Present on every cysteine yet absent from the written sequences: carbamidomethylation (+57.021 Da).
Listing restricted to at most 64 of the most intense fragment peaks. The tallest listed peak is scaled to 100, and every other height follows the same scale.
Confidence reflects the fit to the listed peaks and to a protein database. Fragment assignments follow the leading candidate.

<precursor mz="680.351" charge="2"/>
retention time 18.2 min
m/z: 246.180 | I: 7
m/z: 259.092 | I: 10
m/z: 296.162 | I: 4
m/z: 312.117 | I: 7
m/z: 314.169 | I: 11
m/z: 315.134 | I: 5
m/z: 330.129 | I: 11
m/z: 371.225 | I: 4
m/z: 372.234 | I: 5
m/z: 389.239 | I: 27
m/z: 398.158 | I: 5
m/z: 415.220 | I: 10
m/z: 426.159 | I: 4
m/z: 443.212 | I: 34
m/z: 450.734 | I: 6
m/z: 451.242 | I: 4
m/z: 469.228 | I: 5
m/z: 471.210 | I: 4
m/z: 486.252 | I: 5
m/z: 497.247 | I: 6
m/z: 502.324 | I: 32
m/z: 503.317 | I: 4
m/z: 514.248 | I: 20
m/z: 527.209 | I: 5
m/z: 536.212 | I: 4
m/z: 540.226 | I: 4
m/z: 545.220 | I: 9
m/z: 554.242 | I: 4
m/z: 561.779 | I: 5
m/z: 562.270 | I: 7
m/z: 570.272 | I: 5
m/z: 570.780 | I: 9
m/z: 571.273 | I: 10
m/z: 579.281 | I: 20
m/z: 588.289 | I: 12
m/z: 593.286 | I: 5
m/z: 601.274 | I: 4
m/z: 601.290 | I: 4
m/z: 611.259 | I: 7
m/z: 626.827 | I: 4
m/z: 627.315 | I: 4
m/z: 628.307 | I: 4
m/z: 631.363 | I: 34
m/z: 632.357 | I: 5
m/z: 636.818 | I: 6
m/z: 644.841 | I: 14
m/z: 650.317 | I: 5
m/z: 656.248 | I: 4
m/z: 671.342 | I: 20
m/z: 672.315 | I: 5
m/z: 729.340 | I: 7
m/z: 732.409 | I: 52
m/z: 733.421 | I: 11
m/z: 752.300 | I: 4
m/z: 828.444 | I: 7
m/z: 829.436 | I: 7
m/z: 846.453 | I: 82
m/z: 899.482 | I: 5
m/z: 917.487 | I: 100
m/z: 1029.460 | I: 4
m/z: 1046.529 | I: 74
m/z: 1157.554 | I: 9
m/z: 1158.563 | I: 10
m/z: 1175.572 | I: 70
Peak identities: y2+ (246.18) | int EE (259.09) | b3-H2O+ (296.16) | int EEA-H2O (312.12) | b3+ (314.17) | int EEA (330.13) | y3-H2O+ (371.23) | y3+ (389.24) | y7-NH3++ (415.22) | b4+ (443.21) | y8-NH3++ (450.73) | a5+ (486.25) | y4+ (502.32) | b5+ (514.25) | y10-H2O++ (579.28) | y10++ (588.29) | b6-NH3+ (611.26) | y5+ (631.36) | precursor-H2O++ (671.34) | b7+ (729.34) | y6+ (732.41) | y7-H2O+ (828.44) | y7+ (846.45) | y8-H2O+ (899.48) | y8+ (917.49) | y9+ (1046.53) | y10-H2O+ (1157.55) | y10-H2O+ iso1 (1158.56) | y10+ (1175.57)
Candidates, best first: {"ALEEANTELE(+14.02)VK": "90%"}
Molecular formula: C58H98N14O23; Theoretical neutral mass: 1358.6929 Da; Backbone bonds with an ion: 9 of 11; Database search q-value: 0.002; Protein's organism: Homo sapiens; Neutral mass: 1358.687 Da; Residues whose order the peaks leave open: A1-L2, V11-K12

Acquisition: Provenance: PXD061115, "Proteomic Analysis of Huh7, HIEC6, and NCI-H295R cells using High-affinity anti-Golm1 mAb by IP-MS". The sample was obtained from Homo sapiens. Conditions of this sample: strain: HIEC-6; treatment: anti-Golm1 (GP73) antibody pull-down; extract: immunoprecipitation. Protein cleavage by trypsin. The instrument used was Bruker Daltonics timsTOF series.